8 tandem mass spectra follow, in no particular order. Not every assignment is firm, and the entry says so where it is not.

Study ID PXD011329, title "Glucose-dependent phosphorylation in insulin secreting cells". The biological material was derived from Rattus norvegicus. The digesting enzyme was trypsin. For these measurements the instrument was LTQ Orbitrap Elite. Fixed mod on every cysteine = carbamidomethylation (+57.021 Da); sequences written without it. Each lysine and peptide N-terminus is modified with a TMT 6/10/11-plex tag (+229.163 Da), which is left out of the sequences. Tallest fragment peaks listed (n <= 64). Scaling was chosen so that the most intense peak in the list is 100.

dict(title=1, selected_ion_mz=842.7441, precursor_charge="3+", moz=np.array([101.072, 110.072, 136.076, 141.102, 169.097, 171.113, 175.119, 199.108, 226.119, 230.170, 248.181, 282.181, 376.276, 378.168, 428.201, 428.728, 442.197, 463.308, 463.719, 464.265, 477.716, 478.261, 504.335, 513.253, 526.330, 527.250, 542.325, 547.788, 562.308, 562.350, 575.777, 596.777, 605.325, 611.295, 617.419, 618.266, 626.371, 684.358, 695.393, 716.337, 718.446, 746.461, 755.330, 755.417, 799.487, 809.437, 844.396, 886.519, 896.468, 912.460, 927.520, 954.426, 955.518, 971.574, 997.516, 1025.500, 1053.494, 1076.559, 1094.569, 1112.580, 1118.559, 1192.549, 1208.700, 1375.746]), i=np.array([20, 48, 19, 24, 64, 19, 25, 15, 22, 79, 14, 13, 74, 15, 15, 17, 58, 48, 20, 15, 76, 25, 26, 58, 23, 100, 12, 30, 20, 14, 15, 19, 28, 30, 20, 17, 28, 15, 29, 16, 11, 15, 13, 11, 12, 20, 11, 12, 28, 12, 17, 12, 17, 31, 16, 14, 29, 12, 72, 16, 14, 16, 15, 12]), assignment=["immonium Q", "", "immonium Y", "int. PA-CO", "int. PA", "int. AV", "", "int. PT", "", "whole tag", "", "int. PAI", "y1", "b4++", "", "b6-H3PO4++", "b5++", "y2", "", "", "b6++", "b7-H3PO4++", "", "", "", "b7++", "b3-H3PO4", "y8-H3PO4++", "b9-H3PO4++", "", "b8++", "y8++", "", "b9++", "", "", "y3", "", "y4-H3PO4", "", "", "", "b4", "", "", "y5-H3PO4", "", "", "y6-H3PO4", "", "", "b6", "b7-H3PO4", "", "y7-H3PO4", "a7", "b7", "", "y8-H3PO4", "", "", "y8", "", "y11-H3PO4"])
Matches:
  RS[+79.9663]SDQAVPAIPTSNS[+79.9663]YSK (0.55)
  RSS[+79.9663]DQAVPAIPTSNS[+79.9663]YSK (0.40)
The peaks do not settle the modification site.
Organism: Rattus norvegicus

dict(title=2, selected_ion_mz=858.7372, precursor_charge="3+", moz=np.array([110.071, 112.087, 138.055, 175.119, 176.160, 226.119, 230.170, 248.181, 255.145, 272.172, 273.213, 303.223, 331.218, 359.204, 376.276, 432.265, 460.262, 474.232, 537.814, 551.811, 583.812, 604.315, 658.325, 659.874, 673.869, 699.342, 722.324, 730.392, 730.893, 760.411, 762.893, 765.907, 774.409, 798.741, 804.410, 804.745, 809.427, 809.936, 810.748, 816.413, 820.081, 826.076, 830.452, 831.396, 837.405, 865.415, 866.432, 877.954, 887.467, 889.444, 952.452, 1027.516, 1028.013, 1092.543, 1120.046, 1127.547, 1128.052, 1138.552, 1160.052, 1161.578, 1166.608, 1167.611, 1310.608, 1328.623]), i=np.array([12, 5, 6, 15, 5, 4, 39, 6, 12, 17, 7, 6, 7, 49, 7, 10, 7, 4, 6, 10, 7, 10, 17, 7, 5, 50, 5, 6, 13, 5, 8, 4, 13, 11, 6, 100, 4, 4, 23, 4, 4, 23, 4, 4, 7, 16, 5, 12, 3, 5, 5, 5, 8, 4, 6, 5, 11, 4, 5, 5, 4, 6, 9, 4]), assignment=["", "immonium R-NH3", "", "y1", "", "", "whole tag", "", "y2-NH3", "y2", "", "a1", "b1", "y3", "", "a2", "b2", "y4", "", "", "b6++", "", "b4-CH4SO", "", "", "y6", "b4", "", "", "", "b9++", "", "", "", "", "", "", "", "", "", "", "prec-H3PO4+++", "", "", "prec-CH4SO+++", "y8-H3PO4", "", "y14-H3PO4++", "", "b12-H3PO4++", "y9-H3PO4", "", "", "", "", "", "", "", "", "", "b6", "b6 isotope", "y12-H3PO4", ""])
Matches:
  TEM[+15.9949]DKSPFNSPS[+79.9663]PQDSPR (0.95)
Molecular formula: C100[13C]8H171N26[15N]2O40PS
Bonds covered: 10 of 17
Organism: Rattus norvegicus
Order not fixed by the main ion series: M3-D4, K5-S6, P7-N9, S10-S12, P13-Q14

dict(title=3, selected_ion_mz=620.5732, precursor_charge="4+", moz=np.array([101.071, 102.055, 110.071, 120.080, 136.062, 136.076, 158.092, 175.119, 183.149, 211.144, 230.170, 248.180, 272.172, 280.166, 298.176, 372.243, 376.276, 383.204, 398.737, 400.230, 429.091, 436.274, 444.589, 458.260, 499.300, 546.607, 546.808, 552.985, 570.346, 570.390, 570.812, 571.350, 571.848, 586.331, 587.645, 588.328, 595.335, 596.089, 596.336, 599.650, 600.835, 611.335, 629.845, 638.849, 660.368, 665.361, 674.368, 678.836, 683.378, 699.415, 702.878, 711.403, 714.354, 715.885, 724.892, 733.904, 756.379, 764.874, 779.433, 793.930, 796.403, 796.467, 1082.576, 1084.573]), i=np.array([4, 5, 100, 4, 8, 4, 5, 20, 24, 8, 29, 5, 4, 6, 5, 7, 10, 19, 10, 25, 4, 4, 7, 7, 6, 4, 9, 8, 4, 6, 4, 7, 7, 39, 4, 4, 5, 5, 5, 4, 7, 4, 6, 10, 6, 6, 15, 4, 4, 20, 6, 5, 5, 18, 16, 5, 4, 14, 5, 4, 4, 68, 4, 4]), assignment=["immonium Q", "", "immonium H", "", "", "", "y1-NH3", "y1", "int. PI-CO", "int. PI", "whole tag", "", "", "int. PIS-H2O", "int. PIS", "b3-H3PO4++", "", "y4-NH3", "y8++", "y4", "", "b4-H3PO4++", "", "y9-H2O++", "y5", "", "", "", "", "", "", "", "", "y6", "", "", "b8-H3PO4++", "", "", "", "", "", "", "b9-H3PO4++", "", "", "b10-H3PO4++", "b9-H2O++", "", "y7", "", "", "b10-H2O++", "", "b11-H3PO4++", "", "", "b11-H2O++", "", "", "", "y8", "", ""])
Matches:
  S[+79.9663]KSQSSGSSATHPISVPGAR (0.60)
  SKS[+79.9663]QSSGSSATHPISVPGAR (0.35)
The peaks do not settle the modification site.
Organism: Rattus norvegicus

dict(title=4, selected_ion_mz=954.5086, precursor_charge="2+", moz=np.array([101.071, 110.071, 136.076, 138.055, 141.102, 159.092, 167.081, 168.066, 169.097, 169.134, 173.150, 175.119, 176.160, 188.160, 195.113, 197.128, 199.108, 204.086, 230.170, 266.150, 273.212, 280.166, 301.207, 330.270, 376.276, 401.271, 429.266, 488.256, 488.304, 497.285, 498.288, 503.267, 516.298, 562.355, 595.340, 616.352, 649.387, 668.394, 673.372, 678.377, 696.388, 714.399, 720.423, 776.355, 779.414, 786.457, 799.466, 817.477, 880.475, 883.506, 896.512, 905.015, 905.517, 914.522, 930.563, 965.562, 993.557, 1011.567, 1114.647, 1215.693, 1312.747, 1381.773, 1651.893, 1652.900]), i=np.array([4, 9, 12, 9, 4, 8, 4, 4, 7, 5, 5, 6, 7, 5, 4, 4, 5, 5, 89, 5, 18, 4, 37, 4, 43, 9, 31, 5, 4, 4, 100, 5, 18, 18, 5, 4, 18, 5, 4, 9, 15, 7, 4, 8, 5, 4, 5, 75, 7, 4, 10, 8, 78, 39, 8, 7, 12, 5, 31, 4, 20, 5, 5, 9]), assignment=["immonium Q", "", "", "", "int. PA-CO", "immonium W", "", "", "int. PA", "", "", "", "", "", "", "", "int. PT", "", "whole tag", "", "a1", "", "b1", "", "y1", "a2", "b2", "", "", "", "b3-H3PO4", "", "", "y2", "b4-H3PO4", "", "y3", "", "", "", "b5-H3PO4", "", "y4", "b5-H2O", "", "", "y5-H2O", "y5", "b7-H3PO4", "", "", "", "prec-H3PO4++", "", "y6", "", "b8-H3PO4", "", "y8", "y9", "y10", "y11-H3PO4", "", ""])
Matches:
  AQS[+79.9663]PTPSLPASWK (0.99)
Molecular formula: C78[13C]8H137N18[15N]2O26P
Bonds covered: 11 of 12
Order not fixed by the main ion series: P6-S7

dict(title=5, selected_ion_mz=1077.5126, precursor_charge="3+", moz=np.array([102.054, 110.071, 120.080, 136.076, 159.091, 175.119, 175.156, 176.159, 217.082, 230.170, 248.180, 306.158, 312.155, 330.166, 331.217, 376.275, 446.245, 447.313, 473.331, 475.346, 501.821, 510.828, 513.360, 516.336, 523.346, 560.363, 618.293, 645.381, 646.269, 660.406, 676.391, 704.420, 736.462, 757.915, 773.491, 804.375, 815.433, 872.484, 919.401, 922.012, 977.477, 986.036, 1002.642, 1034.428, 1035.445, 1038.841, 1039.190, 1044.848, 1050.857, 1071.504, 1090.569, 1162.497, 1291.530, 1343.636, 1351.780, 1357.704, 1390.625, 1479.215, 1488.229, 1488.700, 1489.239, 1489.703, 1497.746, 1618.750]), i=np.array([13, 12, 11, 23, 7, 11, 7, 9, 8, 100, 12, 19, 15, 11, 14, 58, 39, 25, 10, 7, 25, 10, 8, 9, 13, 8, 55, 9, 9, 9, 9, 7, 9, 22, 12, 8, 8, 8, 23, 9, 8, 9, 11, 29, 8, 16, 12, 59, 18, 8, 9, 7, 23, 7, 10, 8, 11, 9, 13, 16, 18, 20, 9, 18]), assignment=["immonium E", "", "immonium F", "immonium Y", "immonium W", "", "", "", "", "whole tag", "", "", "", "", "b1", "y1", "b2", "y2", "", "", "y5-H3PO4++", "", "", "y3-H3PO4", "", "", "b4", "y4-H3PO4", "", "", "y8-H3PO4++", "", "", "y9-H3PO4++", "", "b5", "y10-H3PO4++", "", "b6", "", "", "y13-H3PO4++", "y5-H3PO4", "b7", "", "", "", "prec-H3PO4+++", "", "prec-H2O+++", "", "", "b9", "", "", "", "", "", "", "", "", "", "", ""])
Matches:
  TDGDWDDQEVLDYFSDKES[+79.9663]AK (0.98)
Molecular formula: C130[13C]12H212N28[15N]3O52P
Bonds covered: 9 of 20
Order not fixed by the main ion series: G3-D4, Q8-E9, V10-S19

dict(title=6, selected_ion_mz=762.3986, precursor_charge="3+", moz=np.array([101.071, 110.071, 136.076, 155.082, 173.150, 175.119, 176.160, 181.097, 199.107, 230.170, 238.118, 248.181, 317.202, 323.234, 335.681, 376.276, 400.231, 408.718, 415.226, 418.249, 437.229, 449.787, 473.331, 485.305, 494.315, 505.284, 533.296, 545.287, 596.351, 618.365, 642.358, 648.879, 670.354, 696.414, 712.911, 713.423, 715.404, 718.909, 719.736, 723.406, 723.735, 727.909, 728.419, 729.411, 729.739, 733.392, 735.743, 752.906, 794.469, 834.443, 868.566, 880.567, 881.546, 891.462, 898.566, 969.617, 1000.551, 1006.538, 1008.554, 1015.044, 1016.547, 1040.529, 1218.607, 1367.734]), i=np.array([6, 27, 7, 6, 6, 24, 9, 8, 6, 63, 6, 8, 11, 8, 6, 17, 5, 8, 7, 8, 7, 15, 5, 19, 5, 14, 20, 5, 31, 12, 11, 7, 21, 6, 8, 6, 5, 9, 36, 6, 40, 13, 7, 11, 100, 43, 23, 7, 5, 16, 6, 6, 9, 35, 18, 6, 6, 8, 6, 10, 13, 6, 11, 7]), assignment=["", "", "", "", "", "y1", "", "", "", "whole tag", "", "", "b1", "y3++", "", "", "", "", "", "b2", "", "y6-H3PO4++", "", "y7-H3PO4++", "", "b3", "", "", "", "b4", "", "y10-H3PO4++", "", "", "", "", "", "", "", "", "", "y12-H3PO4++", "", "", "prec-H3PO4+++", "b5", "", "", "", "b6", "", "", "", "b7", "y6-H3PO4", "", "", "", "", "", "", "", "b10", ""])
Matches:
  STSIDTGPTEAPSS[+79.9663]LKR (0.50)
  STSIDTGPTEAPS[+79.9663]SLKR (0.45)
The peaks do not settle the modification site.
Organism: Rattus norvegicus

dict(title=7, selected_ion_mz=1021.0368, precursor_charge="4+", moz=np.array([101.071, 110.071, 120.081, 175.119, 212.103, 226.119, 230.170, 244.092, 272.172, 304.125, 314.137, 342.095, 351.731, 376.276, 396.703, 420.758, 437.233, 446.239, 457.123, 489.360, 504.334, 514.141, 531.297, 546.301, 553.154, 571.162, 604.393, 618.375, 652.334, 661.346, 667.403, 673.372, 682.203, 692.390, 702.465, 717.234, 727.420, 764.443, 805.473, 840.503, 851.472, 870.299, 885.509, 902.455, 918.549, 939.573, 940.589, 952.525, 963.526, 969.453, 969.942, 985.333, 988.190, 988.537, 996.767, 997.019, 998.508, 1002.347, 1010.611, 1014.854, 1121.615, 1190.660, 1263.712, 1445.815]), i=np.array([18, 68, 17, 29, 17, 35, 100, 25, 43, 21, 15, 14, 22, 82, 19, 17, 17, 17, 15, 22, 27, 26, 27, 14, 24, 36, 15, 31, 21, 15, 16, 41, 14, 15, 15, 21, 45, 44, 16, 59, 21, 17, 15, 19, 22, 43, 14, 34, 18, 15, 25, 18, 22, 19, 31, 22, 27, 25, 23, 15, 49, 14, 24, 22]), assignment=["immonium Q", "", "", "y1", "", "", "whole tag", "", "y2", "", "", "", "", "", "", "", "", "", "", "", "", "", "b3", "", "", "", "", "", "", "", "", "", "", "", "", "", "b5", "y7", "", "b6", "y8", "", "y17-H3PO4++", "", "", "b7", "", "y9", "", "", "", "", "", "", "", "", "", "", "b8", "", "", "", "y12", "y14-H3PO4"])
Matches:
  EATPVLVAQTQSSGPQTSTTPQVLS[+79.9663]PTITSPPNALPR (0.85)
Molecular formula: C171[13C]4H292N46[15N]O62P
Bonds covered: 11 of 36
Organism: Rattus norvegicus
Order not fixed by the main ion series: E1-T3, P4-V5, Q9-S25, P26-I28, P31-L35

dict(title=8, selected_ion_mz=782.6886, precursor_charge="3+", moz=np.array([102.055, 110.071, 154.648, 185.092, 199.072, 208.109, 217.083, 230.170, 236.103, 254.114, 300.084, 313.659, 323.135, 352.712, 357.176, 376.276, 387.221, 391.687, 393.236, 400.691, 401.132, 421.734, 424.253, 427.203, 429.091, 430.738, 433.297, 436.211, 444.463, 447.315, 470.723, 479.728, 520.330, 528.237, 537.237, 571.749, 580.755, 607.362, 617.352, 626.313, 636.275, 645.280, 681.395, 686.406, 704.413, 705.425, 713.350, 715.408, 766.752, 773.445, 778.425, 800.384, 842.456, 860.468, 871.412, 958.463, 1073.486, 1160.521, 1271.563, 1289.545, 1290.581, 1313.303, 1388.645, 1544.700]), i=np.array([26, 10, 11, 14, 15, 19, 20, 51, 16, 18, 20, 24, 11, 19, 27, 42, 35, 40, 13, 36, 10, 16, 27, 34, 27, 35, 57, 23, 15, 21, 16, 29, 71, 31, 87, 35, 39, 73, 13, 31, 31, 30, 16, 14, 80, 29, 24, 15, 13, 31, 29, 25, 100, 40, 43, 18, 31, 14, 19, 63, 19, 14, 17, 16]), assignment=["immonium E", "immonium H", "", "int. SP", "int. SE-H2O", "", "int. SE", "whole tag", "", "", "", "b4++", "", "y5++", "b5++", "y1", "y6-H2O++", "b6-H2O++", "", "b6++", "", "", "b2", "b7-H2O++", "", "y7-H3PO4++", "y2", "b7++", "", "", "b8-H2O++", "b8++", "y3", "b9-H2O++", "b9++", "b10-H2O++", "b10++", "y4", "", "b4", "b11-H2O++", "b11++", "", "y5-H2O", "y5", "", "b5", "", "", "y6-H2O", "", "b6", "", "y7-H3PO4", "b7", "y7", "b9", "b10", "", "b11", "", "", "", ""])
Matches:
  GHSDSSASDSEVS[+79.9663]SPSSGK (0.50)
  GHSDSSASDSEVSS[+79.9663]PSSGK (0.45)
The peaks do not settle the modification site.
Organism: Rattus norvegicus